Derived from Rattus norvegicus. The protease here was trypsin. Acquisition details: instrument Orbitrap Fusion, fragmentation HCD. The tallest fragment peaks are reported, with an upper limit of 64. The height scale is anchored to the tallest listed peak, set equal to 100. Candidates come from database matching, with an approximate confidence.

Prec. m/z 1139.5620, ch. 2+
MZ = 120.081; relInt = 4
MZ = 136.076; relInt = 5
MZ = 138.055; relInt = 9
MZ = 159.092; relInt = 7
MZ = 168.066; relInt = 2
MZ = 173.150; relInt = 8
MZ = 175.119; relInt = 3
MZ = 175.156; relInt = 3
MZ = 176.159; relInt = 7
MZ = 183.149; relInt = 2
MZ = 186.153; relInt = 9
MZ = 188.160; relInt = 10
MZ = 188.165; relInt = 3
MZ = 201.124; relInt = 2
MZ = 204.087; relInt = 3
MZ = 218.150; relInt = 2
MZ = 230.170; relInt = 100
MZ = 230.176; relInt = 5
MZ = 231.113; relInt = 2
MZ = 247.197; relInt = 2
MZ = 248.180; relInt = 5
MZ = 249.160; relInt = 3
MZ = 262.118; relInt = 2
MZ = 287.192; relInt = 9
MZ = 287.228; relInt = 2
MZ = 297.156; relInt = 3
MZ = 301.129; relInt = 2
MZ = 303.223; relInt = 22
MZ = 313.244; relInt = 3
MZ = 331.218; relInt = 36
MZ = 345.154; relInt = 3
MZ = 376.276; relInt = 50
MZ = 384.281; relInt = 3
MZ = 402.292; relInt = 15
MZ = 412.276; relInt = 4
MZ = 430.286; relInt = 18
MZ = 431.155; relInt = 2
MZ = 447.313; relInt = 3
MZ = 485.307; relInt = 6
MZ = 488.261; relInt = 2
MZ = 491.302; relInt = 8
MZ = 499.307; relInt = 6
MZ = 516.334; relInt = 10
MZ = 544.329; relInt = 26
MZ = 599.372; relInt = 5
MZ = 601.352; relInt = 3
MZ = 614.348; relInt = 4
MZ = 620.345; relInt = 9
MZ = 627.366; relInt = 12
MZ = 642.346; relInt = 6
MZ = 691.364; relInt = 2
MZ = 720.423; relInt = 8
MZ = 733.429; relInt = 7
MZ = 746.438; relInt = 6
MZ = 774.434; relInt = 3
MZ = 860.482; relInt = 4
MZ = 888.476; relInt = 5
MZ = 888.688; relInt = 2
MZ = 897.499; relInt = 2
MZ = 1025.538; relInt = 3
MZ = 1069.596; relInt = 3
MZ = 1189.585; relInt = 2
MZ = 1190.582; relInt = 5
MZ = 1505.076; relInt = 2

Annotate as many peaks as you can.
- 230.17: whole tag
- 376.28: y1+
- 331.22: b1+
- 544.33: b3+
- 303.22: a1+
- 430.29: b2+
- 402.29: a2+
- 627.37: b4-CH4SO+
- 516.33: a3+
- 620.35: y3+
- 491.30: y2+
- 733.43: y4+
- 159.09: imm W
- 888.48: b6-CH4SO+
- 136.08: imm Y
- 412.28: b2-H2O+
- 120.08: imm F
- 774.43: b5-CH4SO+
- 1025.54: y6+
- 301.13: internal NW
- 431.16: internal WDE
- 1189.59: b8-CH4SO+
- 262.12: internal FN
- 691.36: b4+

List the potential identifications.
* (+229.16)-TVNM(+15.99)FNWDEYIEDK(+229.16) [99%]